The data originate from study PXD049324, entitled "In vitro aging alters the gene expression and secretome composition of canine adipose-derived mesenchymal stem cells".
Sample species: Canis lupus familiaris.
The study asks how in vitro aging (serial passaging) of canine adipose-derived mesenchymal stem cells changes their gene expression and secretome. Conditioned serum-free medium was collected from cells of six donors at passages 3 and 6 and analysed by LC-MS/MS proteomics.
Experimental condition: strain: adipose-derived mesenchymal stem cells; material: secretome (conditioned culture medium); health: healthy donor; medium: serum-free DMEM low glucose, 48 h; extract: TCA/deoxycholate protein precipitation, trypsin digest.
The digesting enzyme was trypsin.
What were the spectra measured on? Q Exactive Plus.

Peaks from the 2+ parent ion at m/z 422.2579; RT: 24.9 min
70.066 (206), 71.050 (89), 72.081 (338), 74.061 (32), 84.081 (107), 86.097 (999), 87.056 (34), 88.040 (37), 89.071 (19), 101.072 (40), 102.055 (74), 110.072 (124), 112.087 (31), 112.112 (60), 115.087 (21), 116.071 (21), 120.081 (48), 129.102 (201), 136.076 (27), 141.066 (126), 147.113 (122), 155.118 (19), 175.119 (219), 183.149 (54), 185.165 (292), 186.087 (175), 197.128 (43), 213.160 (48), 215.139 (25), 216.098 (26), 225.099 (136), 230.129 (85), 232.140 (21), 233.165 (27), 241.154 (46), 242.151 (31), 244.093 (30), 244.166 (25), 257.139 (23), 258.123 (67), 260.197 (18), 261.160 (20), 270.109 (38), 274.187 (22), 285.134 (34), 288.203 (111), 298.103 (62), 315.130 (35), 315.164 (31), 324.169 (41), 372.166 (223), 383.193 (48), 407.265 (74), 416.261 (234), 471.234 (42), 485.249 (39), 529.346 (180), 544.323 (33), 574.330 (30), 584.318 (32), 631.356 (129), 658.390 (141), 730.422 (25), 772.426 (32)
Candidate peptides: {"LVSHFIK": "firm, 99%"}
Mods: none
Error: -0.2 ppm
Matched intensity: 50%
Backbone bonds with an ion: 6 of 6
Protein match: Uridine phosphorylase 1 (UPP1, A0A8C0N440)
Protein positions: 298-304
Species: Canis lupus
Residues the ladder does not order: none
What each peak is: y1 (147.11); y2 (260.20); y3 (407.27); y4 (544.32); y5 (631.36); y6 (730.42); b2 (213.16); b5 (584.32); y1-H2O (129.10); a2 (185.17); internal VSH (324.17); internal SHF (372.17); internal VSHF (471.23); internal SHFI (485.25); immonium V (72.08); immonium K-NH3 (84.08); immonium L/I (86.10); immonium H (110.07); immonium F (120.08)